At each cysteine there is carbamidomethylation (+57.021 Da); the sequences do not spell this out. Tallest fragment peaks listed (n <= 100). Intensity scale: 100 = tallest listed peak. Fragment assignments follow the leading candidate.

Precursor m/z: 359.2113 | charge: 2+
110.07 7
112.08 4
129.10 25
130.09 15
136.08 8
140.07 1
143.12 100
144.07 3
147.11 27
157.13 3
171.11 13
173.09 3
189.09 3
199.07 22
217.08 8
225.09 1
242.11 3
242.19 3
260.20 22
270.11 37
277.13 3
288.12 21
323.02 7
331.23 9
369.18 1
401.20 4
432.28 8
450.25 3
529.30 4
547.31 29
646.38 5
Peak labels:
  147.11 y1 +K
  260.20 y2 +L
  331.23 y3 +A
  432.28 y4 +T
  547.31 y5 +D
  646.38 y6 +V
  171.11 b2 +AV
  129.10 y1-H2O
  130.09 y1-NH3
  242.19 y2-H2O
  529.30 y5-H2O
  369.18 b4-H2O
  143.12 a2
  173.09 int TA
  189.09 int DT-CO
  199.07 int DT-H2O
  217.08 int DT
  270.11 int DTA-H2O
  288.12 int DTA
  401.20 int DTAL
Candidate sequences: {"AVDTALK": 0.99}
Mods: none; Molecular formula: C31H56N8O11; Bonds covered: 6 of 6; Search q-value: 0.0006; From protein: Thiol proteinase inhibitor (KNG1, A0A5F5PUE2); Location: 35-41; Measured neutral mass: 716.408 Da; Order taken from the database: none

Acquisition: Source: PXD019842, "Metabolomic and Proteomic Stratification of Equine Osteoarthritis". Organism(s): Equus caballus. Conditions of this sample: material: synovial fluid; extract: ProteoMiner depleted. enzyme=trypsin. Instrument for these spectra: Q Exactive.